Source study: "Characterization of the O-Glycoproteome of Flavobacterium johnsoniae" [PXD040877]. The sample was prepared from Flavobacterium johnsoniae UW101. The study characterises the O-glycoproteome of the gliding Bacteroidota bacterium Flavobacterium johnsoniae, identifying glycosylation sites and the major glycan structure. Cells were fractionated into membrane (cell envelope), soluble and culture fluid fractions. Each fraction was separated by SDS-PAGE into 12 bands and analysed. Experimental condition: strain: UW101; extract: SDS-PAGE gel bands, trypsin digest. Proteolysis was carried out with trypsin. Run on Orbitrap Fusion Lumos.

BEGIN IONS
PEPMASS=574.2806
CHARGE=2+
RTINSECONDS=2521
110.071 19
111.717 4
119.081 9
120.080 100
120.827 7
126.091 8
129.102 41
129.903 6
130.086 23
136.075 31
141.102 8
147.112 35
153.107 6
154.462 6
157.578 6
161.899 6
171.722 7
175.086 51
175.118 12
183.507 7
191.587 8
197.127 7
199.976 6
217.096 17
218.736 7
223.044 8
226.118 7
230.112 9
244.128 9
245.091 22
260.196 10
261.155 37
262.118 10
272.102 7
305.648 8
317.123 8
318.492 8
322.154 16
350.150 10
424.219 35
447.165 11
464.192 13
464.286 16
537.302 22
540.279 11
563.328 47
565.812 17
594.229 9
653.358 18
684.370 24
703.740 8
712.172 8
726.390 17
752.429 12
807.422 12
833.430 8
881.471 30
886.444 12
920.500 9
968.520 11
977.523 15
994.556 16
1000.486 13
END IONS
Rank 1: FNW[+15.9949]FLYNK
Confidence: 90%
Other candidates: none found
Mods: oxidation on W3
Calculated monoisotopic mass: 1146.5498 Da
Explained intensity: 48%
Backbone bonds with an ion: 7 of 7
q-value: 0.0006
Organism: Flavobacterium johnsoniae
Neutral mass: 1146.547 Da
Residues the ladder does not order: none
Interpreted peaks:
F immonium 120.080
y1-H2O 129.102
y1-NH3 130.086
Y immonium 136.075
y1 147.112
y2-NH3 244.128
b2-NH3 245.091
y2 261.155
b2 262.118
internal NW[+15.9949] 317.123
internal W[+15.9949]F-CO 322.154
internal W[+15.9949]F 350.150
y3 424.219
b3-NH3 447.165
b3 464.192
y4 537.302
b4-NH3 594.229
y5 684.370
y6 886.444
y7 1000.486